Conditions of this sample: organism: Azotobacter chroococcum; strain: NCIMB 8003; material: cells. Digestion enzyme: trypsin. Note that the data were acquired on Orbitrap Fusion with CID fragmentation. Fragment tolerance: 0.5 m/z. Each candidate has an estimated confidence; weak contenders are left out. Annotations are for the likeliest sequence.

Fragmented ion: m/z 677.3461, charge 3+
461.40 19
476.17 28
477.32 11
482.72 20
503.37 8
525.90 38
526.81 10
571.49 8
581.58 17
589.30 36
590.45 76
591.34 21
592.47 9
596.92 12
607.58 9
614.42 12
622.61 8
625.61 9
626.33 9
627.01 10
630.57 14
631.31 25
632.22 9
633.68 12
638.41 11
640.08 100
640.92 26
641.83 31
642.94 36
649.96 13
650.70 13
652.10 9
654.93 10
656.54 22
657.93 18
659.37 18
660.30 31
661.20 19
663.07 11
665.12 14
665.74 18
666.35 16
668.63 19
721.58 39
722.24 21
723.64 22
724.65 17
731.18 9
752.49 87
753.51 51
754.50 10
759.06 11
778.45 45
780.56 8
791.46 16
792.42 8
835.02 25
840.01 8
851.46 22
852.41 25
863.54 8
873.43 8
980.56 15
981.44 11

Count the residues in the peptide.
It has 18 residues.

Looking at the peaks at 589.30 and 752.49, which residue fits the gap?
The gap equals 163.19 and corresponds to tyrosine (Y), which has a residue mass of 163.06.

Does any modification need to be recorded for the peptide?
None.

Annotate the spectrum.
{"y5+": 476.17, "y6+ +L": 589.30, "y7+ +Y": 752.49, "y8+ +V": 851.46, "y9+ +E": 980.56, "y16++": 873.43, "b8++": 461.40, "b9++ +E": 525.90, "b10++ +E": 590.45, "b11++ +V": 640.08, "b12++ +Y": 721.58, "b14++ +LN": 835.02, "b15++ +G": 863.54, "y5+ isotope": 477.32, "y7+ isotope": 753.51, "y9+ isotope": 981.44}

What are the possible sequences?
1. FHEHVGTLEEVYLNGSAK, probability 99%

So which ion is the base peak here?
m/z 640.08 corresponds to b11++, i.e. the first 11 residues (FHEHVGTLEEV), charge 2+.